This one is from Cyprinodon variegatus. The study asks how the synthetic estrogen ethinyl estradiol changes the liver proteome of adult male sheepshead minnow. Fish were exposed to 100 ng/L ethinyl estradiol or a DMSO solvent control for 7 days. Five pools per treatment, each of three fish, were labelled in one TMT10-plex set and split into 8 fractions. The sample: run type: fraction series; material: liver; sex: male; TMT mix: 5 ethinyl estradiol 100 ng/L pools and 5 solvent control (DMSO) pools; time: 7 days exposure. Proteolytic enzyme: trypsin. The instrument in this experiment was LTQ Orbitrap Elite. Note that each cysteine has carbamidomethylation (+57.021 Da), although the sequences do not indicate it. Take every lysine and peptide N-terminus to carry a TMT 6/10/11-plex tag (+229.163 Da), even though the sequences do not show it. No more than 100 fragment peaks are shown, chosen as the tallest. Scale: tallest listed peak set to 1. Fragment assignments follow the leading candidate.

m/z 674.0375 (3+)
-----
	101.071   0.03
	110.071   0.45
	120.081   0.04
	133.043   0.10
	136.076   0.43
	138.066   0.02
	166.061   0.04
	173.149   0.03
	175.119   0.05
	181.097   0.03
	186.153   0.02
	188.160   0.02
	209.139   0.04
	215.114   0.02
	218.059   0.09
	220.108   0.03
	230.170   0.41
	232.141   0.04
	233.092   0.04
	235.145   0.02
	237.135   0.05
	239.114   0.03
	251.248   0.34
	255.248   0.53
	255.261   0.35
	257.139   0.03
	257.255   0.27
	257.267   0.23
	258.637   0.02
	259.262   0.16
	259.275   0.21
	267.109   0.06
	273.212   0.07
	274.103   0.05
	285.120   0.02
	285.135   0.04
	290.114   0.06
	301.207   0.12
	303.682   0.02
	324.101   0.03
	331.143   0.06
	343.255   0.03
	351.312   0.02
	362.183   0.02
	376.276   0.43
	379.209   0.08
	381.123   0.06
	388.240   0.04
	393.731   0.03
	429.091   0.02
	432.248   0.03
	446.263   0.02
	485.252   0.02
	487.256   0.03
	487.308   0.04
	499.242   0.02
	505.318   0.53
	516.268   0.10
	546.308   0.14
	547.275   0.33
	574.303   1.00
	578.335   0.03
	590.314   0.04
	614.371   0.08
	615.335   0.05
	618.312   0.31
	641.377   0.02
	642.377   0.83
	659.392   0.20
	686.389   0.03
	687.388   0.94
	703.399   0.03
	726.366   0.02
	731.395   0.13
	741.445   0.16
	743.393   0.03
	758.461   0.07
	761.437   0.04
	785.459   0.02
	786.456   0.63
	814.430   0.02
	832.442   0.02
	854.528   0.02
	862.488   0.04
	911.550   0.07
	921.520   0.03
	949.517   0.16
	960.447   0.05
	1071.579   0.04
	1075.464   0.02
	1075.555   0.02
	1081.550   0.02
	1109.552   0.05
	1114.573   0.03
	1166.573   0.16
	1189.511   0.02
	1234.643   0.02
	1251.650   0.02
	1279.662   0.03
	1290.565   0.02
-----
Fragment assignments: 376.28 y1 +K; 505.32 y2 +E; 642.38 y3 +H; 741.45 y4 +V; 854.53 y5 +L; 911.55 y6 +G; 1071.58 y7 +C; 1234.64 y8 +Y; 301.21 b1 +A; 388.24 b2 +S; 574.30 b4 +GE; 687.39 b5 +I; 786.46 b6 +V; 949.52 b7 +Y; 1109.55 b8 +C; 1166.57 b9 +G; 1279.66 b10 +L; 487.31 y2-18; 273.21 a1; 546.31 a4; 659.39 a5; 758.46 a6; 921.52 a7; 1081.55 a8; 209.14 internal VH-28; 218.06 internal CG; 237.14 internal VH; 239.11 internal HE-28; 267.11 internal HE; 274.10 internal SGE; 324.10 internal YC; 331.14 internal CGL; 381.12 internal YCG; 110.07 Imm-H; 133.04 Imm-C(cam); 136.08 Imm-Y; 230.17 tag ion
Peptide call: ASGEIVYCGLVHEK (0.99)
PTMs: only the fixed ones
Molecular formula: C84[13C]8H148N20[15N]2O26S
Calculated monoisotopic mass: 2019.0865 Da
Share of listed intensity explained: 63%
Backbone bonds with an ion: 12 of 13
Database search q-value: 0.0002
Species: Cyprinodon variegatus
Neutral mass: 2019.091 Da